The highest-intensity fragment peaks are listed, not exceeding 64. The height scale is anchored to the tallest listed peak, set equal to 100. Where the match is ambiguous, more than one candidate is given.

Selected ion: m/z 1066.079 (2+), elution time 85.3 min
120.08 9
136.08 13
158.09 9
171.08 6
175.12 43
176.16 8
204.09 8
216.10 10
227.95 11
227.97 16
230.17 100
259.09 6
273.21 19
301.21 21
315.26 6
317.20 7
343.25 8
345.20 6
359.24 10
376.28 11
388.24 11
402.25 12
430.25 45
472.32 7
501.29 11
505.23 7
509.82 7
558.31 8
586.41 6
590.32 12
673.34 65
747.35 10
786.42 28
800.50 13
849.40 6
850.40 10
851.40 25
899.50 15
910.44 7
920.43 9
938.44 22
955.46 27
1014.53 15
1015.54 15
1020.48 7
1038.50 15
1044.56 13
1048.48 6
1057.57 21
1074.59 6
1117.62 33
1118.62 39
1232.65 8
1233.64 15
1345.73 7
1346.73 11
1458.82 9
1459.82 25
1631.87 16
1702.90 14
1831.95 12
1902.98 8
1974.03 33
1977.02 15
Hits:
1. [+229.1629]-AEAGDIIDSTETNLIALR [high]
Modifications: a TMT 6/10/11-plex tag on the N-terminus
Chemical formula: C88[13C]4H156N23[15N]O33
Calculated monoisotopic mass: 2130.1371 Da
Matched intensity: 55%
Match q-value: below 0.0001
Protein match: Pre-mRNA-splicing factor CWC22 homolog (ncm, Q9VJ87)
Ions assigned:
120.08 9 unassigned
136.08 13 unassigned
158.09 9 y1-NH3
171.08 6 unassigned
175.12 43 y1
176.16 8 unassigned
204.09 8 unassigned
216.10 10 unassigned
227.95 11 unassigned
227.97 16 unassigned
230.17 100 intact tag
259.09 6 unassigned
273.21 19 a1
301.21 21 b1
315.26 6 unassigned
317.20 7 unassigned
343.25 8 unassigned
345.20 6 unassigned
359.24 10 y3
376.28 11 unassigned
388.24 11 unassigned
402.25 12 a2
430.25 45 b2
472.32 7 y4
501.29 11 b3
505.23 7 unassigned
509.82 7 unassigned
558.31 8 b4
586.41 6 unassigned
590.32 12 unassigned
673.34 65 b5
747.35 10 unassigned
786.42 28 b6
800.50 13 y7
849.40 6 unassigned
850.40 10 unassigned
851.40 25 unassigned
899.50 15 b7
910.44 7 unassigned
920.43 9 unassigned
938.44 22 unassigned
955.46 27 unassigned
1014.53 15 b8
1015.54 15 b8 13C
1020.48 7 unassigned
1038.50 15 unassigned
1044.56 13 unassigned
1048.48 6 unassigned
1057.57 21 precursor-NH3^2+
1074.59 6 unassigned
1117.62 33 y10
1118.62 39 y10 13C
1232.65 8 y11
1233.64 15 unassigned
1345.73 7 y12
1346.73 11 y12 13C
1458.82 9 y13
1459.82 25 unassigned
1631.87 16 unassigned
1702.90 14 unassigned
1831.95 12 unassigned
1902.98 8 unassigned
1974.03 33 unassigned
1977.02 15 unassigned

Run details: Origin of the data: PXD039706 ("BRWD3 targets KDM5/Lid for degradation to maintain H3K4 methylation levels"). Sample organism: Drosophila melanogaster. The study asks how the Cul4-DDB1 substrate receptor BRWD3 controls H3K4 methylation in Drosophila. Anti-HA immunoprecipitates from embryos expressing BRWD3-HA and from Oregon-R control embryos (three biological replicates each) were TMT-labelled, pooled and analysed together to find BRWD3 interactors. Recorded for this sample: material: embryos; time: 18-24 h after egg laying; extract: anti-HA immunoprecipitation; mixed conditions: BRWD3-HA IP and Oregon-R control IP, 3 replicates each. For digestion, trypsin was used. MS/MS on Orbitrap Fusion, fragmentation by HCD.